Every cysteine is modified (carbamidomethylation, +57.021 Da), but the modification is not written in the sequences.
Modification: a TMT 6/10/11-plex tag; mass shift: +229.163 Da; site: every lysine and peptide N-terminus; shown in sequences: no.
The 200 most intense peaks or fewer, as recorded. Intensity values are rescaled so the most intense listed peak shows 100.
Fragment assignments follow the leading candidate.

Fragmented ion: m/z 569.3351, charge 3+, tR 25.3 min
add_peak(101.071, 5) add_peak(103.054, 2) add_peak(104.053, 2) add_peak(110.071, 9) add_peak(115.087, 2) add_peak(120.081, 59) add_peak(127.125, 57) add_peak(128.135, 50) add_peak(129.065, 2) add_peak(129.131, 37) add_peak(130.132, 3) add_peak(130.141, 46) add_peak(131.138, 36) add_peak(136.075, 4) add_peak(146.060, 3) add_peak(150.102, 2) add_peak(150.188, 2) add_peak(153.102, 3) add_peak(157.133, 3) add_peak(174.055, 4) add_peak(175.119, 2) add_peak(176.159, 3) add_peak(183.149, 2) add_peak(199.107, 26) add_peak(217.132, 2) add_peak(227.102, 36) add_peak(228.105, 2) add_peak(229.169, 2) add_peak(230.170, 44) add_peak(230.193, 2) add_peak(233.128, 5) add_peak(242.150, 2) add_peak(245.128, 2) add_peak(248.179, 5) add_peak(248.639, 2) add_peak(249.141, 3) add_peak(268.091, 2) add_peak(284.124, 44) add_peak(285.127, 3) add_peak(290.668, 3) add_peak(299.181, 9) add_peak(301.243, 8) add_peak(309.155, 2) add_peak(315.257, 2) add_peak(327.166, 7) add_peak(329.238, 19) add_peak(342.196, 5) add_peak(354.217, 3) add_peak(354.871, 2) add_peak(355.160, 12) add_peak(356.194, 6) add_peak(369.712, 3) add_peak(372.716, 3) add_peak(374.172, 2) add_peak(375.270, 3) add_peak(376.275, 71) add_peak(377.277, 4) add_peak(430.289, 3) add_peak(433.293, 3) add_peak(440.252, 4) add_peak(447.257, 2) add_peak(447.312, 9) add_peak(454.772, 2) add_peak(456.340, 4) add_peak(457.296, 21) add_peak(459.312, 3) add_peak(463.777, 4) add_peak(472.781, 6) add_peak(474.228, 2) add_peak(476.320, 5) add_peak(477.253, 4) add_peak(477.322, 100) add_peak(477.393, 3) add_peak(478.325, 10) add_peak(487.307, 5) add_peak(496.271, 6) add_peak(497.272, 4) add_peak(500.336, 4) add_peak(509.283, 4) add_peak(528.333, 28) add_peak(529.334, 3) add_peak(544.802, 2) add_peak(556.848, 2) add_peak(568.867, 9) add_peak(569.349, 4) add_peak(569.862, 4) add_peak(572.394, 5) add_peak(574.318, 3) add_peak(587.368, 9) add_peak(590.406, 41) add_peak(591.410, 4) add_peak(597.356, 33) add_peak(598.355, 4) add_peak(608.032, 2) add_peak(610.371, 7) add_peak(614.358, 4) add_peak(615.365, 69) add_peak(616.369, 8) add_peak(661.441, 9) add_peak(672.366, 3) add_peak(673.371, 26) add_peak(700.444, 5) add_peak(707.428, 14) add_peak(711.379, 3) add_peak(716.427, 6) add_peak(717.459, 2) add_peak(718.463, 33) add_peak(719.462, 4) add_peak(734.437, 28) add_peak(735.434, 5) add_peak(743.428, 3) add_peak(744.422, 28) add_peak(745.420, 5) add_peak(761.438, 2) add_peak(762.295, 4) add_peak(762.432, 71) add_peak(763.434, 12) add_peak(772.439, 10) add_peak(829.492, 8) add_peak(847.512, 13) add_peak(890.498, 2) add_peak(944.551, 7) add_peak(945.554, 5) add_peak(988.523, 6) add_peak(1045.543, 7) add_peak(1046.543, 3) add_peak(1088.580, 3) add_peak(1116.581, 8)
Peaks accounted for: y2 477.322 | b5 762.432 | y1 376.275 | b4 615.365 | imm F 120.081 | tag reporter 127.125 | tag reporter 128.135 | tag reporter 130.141 | int PEG 284.124 | intact tag 230.170 | y3 590.406 | tag reporter 129.131 | tag reporter 131.138 | int PE 227.102 | b4-H2O 597.356 | y5 718.463 | b3 528.333 | a5 734.437 | b5-H2O 744.422 | int PE-CO 199.107 | b2 457.296 | b1 329.238 | y6 847.512 | b5 isotope 763.434 | int PEGA 355.160 | y2 isotope 478.325 | y4 661.441 | a4 587.368 | b4 isotope 616.369 | y6-H2O 829.492 | a1 301.243 | b9 1116.581 | y7 944.551 | b8 1045.543 | b7 988.523 | y7²⁺ 472.781 | a5 isotope 735.434 | y3-H2O 572.394 | b5-H2O isotope 745.420 | imm Q 101.071 | y7 isotope 945.554 | y3 isotope 591.410 | y5 isotope 719.462 | a3 500.336 | y1 isotope 377.277 | b4-H2O isotope 598.355 | y7-H2O²⁺ 463.777 | b3 isotope 529.334 | y2-H2O 459.312 | b8 isotope 1046.543 | tag reporter 130.132 | int PEG isotope 285.127 | int FP-CO 217.132 | int PE isotope 228.105 | int GAL 242.150 | int FP 245.128 | int FPE 374.172 | int GA 129.065
Likeliest peptide: VQASFPEGALTK - firm, 99%
Modifications: only the fixed ones; Molecular formula: C72[13C]8H130N16[15N]2O22; Intensity explained: 80%; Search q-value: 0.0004; Protein: Ankyrin 3 (ANK3, A0A8V0YBQ9); Protein positions: 1151-1162; Measured neutral mass: 1704.983 Da; Order not fixed by the main ion series: none
Probably mixed in: VTGADVPMPYAK (3+), giving b2 430.289 | y2 447.312 | b3 487.307 | y3 610.371 | b5 673.371 | y4 707.428 | b6 772.439

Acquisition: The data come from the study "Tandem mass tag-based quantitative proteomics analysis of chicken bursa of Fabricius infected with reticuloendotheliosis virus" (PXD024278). The sample was sourced from Gallus gallus. Sample details: strain: specific-pathogen-free chicken; material: bursa of Fabricius; fraction: 5. Protein cleavage by trypsin. Measured on Q Exactive Plus (HCD).